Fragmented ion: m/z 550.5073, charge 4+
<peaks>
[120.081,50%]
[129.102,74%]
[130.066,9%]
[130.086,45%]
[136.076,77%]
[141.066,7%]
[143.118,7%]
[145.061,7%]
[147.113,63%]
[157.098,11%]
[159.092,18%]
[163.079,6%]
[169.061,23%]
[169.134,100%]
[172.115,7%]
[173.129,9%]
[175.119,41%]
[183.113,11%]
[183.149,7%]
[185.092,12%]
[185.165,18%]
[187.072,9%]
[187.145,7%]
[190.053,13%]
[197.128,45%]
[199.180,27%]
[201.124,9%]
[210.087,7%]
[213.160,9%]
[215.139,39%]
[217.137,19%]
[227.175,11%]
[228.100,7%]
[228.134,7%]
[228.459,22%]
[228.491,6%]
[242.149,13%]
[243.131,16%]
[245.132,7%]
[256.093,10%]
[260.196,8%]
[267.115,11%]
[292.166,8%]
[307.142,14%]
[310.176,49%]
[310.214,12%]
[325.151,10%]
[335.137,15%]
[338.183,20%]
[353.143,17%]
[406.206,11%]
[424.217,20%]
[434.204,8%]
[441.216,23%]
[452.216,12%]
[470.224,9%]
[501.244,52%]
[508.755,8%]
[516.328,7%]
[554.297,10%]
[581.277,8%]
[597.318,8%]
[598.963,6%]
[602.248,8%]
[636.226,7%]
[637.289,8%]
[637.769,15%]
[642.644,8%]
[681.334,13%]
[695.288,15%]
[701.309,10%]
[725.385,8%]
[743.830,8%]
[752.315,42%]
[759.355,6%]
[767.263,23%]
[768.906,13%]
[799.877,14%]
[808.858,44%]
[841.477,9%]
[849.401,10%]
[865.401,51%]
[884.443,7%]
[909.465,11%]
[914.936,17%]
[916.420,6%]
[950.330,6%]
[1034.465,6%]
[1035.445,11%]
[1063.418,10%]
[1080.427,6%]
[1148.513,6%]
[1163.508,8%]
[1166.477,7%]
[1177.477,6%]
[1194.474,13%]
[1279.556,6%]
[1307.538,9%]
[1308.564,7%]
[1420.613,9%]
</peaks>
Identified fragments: 175.119 [y1]; 338.183 [y2]; 501.244 [y3]; 695.288 [y10²⁺]; 752.315 [y11²⁺]; 808.858 [y12²⁺]; 865.401 [y13²⁺]; 914.936 [y14²⁺]; 642.644 [y15³⁺]; 187.072 [b2]; 470.224 [b5]; 169.061 [b2-H2O]; 256.093 [b3-H2O]; 353.143 [b4-H2O]; 452.216 [b5-H2O]; 310.214 [int(PVL)]; 136.076 [immonium Y]
Best match: EGSPVLLNCLMYKM(+15.99)CYYR (0.55); or EGSPVLLNCLM(+15.99)YKMCYYR (0.40)
Protein match: Dolichyl-diphosphooligosaccharide--protein glycosyltransferase subunit STT3A (STT3A, P46977); Position in protein: 629-646; Protein's organism: Homo sapiens; Observed mass: 2198.000 Da

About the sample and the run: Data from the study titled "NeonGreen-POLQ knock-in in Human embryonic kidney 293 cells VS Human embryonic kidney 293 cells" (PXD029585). The sample was taken from Homo sapiens. Conditions of this sample: strain: HEK-293T; material: nuclear extract; extract: mNeonGreen-Trap immunoprecipitation. Enzymatic digestion was performed using trypsin. Instrument used: Orbitrap Exploris 480. Fragmentation used: HCD.